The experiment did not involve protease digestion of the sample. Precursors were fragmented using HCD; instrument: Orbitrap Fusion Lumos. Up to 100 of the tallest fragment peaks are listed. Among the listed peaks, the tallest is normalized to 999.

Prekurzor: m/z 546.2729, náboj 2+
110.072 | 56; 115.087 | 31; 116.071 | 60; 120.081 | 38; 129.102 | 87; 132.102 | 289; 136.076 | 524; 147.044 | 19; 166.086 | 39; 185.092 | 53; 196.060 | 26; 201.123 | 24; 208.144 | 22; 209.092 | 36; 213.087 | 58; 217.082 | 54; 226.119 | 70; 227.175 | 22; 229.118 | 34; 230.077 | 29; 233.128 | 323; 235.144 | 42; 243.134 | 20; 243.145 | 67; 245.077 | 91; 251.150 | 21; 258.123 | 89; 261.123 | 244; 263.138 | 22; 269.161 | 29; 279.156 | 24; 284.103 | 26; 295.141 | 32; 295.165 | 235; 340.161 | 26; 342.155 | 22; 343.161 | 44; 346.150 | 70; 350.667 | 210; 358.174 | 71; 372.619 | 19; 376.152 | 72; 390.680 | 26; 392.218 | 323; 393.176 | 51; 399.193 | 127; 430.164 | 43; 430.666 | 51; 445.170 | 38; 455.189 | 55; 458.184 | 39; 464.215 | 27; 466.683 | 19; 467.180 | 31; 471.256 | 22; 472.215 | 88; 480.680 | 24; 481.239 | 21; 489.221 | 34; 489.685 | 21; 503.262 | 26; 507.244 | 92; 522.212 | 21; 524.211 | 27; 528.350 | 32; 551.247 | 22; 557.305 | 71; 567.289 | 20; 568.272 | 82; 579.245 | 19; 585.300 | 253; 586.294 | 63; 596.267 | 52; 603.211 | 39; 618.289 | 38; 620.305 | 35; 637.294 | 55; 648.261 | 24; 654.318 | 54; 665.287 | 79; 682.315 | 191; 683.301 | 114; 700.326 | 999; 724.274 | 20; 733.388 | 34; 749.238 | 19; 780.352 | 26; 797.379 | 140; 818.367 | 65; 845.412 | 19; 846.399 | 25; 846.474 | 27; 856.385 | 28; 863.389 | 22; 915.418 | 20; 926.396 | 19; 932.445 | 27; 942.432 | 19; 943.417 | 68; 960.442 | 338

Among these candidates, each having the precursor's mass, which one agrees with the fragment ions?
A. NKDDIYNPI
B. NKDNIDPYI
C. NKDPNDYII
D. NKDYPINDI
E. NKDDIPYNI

Answer B: NKDNIDPYI.

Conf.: secure
Peak labels:
ion	m/z
b6	700.326
immonium Y	136.076
b8	960.442
internal PY-CO	233.128
y3	392.218
y1	132.102
b5	585.300
internal PY	261.123
y2	295.165
b6²⁺	350.667
b6-H2O	682.315
b7	797.379
b7²⁺	399.193
b6-NH3	683.301
y4	507.244
b4	472.215
b5-NH3	568.272
internal DPY	376.152
b3	358.174
a5	557.305
b2-NH3	226.119
b8-NH3	943.417
b2	243.145
internal DP	213.087
b4-NH3	455.189
internal DP-CO	185.092
internal DNI	343.161
internal ID	229.118
internal DN	230.077
a8	932.445
b7-NH3²⁺	390.680
b3-H2O	340.161
b7-NH3	780.352
internal ID-CO	201.123
internal KDNI	471.256
b6-NH3²⁺	342.155
b5-H2O	567.289
b8-H2O	942.432